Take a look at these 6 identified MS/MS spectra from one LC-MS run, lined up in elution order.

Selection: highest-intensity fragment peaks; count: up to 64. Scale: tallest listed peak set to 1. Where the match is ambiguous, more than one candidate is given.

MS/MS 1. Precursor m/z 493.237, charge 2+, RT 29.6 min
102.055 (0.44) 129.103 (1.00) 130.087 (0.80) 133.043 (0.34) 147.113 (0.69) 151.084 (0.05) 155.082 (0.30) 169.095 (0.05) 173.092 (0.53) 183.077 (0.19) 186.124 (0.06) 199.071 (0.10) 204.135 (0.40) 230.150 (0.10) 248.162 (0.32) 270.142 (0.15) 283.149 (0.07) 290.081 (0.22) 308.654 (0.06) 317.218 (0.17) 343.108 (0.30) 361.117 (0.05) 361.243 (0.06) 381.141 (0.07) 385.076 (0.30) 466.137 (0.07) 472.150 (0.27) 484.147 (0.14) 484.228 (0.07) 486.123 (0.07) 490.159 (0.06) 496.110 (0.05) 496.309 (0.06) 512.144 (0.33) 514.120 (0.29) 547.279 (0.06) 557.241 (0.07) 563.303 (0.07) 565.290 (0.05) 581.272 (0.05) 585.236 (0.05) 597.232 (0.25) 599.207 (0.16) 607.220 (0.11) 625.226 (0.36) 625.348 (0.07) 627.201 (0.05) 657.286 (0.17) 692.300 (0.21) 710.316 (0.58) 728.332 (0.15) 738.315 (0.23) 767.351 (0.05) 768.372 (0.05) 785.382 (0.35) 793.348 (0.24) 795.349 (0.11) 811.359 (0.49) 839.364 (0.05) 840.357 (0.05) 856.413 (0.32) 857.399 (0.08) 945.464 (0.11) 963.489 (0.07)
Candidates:
1. EAC[+57.0215]EILTK with a sodium ion in place of a proton (+21.982 Da); the site is not settled - probable
Precursor neutral mass: 984.459 Da
Marked peaks: y1-H2O (129.103), y1-NH3 (130.087), y1 (147.113), a6 (710.316), a2 (173.092), a7 (811.359), a1 (102.055), b5 (625.226), y6 (785.382), C(cam) immonium (133.043), b4 (512.144), y2 (248.162), y7 (856.413), b3-H2O (343.108), a5 (597.232), b6 (738.315), b2-H2O (183.077), a4 (484.147), b5-H2O (607.220), y2-H2O (230.150), y5 (625.348), parent-H2O 2+ (484.228), y3 (361.243), y6-NH3 (768.372), b7 (839.364), b3 (361.117)

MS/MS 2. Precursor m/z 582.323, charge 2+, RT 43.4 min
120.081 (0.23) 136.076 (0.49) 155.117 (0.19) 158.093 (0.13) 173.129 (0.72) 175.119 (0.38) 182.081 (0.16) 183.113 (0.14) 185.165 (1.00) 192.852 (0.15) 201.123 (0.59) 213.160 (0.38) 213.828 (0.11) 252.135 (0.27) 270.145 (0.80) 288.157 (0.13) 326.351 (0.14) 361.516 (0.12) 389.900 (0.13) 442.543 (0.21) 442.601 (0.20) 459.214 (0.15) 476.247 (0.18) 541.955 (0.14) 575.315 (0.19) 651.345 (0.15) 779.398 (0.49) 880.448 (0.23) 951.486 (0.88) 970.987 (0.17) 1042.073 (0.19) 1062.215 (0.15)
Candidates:
1. VLATGFVETAR - probable
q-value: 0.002; Precursor neutral mass: 1162.631 Da; Termini: one end was not made by the enzyme; Order taken from the database: V1-L2, G5-F6, E8-A10
Marked peaks: a2 (185.165), y9 (951.486), y7 (779.398), y1 (175.119), b2 (213.160), y8 (880.448), F immonium (120.081), y5 (575.315), y4 (476.247), y4-NH3 (459.214), y5 2+ (288.157), y1-NH3 (158.093)

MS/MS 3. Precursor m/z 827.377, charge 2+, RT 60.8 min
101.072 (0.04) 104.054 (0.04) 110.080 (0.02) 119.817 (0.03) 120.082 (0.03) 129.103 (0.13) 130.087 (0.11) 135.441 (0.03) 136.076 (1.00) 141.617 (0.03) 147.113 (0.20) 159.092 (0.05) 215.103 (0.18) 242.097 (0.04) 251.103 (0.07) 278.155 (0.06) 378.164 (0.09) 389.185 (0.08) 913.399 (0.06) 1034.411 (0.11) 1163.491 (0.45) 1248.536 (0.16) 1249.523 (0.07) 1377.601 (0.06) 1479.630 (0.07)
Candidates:
1. VDYLSYGEAIDQMK with a sodium ion in place of a proton (+21.982 Da); the site is not settled - probable
Precursor neutral mass: 1652.739 Da
Marked peaks: Y immonium (136.076), y10 (1163.491), y1 (147.113), b2 (215.103), b11 (1248.536), y1-H2O (129.103), y1-NH3 (130.087), b3 (378.164), y3-NH3 (389.185), int SY (251.103), y8 (913.399), y2 (278.155), M immonium (104.054), Q immonium (101.072)

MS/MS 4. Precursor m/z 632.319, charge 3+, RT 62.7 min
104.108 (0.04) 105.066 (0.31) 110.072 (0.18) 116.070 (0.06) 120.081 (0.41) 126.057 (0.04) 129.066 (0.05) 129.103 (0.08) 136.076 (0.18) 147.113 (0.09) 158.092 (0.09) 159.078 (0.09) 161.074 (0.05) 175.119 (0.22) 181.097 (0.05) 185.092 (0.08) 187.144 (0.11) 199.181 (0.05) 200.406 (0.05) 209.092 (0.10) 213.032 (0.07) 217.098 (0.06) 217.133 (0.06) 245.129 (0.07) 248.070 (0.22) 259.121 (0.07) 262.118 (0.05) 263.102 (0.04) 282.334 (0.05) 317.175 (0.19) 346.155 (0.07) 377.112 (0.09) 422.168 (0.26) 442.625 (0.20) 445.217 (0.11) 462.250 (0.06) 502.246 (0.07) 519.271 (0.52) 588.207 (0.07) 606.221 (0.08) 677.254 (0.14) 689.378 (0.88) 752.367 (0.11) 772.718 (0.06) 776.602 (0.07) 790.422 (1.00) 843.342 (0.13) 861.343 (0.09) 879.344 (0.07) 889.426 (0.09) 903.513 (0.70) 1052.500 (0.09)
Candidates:
1. SC[+57.0215]ETGAATTIITGLGVGMR - confident
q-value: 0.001; Precursor neutral mass: 1893.935 Da; Termini: one end was not made by the enzyme; Order taken from the database: S1-C2, T4-A6, G13-L14, V16-M18
Marked peaks: y8 (790.422), y7 (689.378), y9 (903.513), y5 (519.271), y1 (175.119), b2 (248.070), b7 (677.254), y4-NH3 (445.217), b3 (377.112), b9-H2O (861.343), int TG (159.078), y1-NH3 (158.092), b6 (606.221), b9 (879.344), b6-H2O (588.207), y3-NH3 (346.155), y5-NH3 (502.246), y4 (462.250), int GA (129.066)

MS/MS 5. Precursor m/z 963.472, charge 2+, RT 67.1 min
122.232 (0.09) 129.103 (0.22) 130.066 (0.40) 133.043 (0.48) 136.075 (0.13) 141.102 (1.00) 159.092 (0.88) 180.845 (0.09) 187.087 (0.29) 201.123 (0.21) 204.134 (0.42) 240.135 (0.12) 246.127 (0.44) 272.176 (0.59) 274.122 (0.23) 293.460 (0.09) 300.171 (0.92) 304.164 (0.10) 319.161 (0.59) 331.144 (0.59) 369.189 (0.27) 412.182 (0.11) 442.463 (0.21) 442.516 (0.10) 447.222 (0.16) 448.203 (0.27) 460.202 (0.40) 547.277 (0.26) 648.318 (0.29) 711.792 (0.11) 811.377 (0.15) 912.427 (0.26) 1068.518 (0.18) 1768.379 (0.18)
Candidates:
1. LWC[+57.0215]LGVEGVTYTVEN[+0.9840]GK - confident
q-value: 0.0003; Precursor neutral mass: 1924.929 Da; Order taken from the database: L1-W2, L4-E7, G8-V9, G16-K17
Marked peaks: b2 (300.171), W immonium (159.092), y3 (319.161), int C[+57.0215]LG (331.144), a2 (272.176), C(cam) immonium (133.043), int C[+57.0215]L-CO (246.127), y2 (204.134), b3 (460.202), y6 (648.318), y4 (448.203), y8 (912.427), y5 (547.277), int C[+57.0215]L (274.122), y1-H2O (129.103), int VT (201.123), y10 (1068.518), y7 (811.377), Y immonium (136.075)

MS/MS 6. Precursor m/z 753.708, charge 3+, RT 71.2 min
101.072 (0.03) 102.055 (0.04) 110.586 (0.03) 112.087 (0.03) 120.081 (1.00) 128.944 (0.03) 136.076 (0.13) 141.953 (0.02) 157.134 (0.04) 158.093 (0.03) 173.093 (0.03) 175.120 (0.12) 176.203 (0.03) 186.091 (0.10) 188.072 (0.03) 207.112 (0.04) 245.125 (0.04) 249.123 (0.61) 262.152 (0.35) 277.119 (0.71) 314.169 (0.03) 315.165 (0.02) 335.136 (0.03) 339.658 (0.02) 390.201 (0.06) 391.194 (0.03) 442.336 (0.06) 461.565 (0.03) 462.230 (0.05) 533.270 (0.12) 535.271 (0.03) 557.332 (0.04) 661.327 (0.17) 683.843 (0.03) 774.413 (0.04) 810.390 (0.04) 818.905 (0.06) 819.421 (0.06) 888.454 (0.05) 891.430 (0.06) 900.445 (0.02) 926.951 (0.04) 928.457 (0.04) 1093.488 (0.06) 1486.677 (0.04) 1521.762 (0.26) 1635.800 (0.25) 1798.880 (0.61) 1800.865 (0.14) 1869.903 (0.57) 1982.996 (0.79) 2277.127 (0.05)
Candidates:
1. FELAYNGVAIAAENLQAAESR + a sodium ion in place of a proton (+21.982 Da) (site open) - probable
Precursor neutral mass: 2258.102 Da
Marked peaks: F immonium (120.081), y19 (1982.996), b2 (277.119), a2 (249.123), y17 (1798.880), y18 (1869.903), y2 (262.152), y15 (1521.762), y16 (1635.800), y6 (661.327), Y immonium (136.076), y1 (175.120), y5 (533.270), b3 (390.201), y17-NH3 2+ (891.430), y10-NH3 (1093.488), y8 (888.454), y4 (462.230), y18-NH3 2+ (926.951), y7 (774.413), E immonium (102.055), y2-NH3 (245.125), int ELA (314.169), y1-NH3 (158.093), R-NH3 immonium (112.087), int YNG (335.136), y3 (391.194), Q immonium (101.072)

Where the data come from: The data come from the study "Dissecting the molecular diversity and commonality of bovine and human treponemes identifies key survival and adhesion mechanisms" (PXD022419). The sample was digested using trypsin. Acquisition instrument: Q Exactive.